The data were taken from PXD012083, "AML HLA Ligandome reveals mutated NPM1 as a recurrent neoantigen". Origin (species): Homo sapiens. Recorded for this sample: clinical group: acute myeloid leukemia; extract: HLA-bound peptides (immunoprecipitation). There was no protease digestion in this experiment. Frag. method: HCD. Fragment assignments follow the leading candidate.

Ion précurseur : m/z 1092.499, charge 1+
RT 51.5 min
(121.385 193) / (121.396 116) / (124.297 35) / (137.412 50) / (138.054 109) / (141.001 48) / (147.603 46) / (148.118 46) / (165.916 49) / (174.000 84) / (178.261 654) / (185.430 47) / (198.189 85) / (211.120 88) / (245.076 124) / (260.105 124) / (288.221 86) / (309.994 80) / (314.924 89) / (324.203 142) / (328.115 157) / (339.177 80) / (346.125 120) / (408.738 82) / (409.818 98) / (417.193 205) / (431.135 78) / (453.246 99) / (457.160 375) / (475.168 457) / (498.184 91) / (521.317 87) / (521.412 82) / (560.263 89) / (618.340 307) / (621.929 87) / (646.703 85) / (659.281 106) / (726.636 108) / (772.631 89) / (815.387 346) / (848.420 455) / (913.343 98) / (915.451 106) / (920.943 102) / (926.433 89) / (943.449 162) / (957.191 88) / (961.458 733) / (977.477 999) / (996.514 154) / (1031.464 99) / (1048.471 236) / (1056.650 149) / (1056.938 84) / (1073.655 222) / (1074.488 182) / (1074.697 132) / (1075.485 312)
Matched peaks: 618.340 y5, 848.420 y7 +TE, 977.477 y8 +E, 245.076 b2 +DE, 346.125 b3 +T, 475.168 b4 +E, 659.281 b6 +LA, 815.387 b7 +R, 943.449 b8 +Q, 260.105 y2-H2O, 457.160 b4-H2O, 926.433 b8-NH3, 915.451 a8, 1074.488 precursor-H2O, 1075.485 precursor-NH3
Proposed peptide: DETELARQM
Estimated probability: 99%
Bonds covered: 7 of 8
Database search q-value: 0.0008
From protein: Eukaryotic translation initiation factor 2 subunit 1 (EIF2S1, P05198)
Protein positions: 282-290
Taxon: Homo sapiens